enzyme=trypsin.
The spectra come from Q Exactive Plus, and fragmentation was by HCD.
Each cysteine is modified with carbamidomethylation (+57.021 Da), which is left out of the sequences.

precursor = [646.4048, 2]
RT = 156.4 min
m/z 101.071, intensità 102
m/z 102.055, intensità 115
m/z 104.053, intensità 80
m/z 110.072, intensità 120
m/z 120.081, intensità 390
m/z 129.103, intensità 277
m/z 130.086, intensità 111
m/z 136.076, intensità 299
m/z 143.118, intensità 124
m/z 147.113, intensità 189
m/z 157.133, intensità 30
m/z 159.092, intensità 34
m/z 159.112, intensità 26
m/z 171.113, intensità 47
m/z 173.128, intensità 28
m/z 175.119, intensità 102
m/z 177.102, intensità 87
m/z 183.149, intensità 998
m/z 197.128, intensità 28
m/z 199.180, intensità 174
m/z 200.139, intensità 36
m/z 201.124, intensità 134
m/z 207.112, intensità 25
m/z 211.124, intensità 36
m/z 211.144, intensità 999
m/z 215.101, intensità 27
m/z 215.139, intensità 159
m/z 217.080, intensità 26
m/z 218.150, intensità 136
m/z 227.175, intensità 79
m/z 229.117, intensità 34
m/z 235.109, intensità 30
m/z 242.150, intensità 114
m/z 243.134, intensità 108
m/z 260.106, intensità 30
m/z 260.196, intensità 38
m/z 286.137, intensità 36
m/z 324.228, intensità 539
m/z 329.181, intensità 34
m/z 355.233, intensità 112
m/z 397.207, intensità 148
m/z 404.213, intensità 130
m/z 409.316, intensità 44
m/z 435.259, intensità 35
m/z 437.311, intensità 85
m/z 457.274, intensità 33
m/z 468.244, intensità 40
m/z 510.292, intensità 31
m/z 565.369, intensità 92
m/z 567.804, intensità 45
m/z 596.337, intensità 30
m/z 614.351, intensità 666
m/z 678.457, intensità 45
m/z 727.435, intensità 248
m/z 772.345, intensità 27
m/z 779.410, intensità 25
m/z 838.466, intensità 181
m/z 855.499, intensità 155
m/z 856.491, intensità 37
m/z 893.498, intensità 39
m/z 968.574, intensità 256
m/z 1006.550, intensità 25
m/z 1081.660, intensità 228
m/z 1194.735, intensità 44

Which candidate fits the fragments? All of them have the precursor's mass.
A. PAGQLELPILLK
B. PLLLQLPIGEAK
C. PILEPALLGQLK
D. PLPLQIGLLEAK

Pick B, PLLLQLPIGEAK. Compare the matched b and y ions: 3 for A, 14 for B, 7 for C and 5 for D.

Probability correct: 99%
Fragment matches:
211.14  b2
183.15  a2
614.35  y6
324.23  b3
129.10  y1-H2O
968.57  y9
727.44  y7
1081.66  y10
147.11  y1
838.47  y8-NH3
199.18  int(LL-CO)
855.50  y8
397.21  int(PIGE)
218.15  y2
201.12  y2-NH3
404.21  y4
143.12  int(IG-CO)
102.06  immonium E
242.15  int(LQ)
355.23  int(LLQ)
130.09  y1-NH3
101.07  immonium Q
565.37  b5
437.31  b4
227.18  int(LL)
171.11  int(IG)
678.46  b6
409.32  a4
1194.74  y11
468.24  int(PIGEA)
200.14  y2-H2O
329.18  y3-H2O
596.34  y6-H2O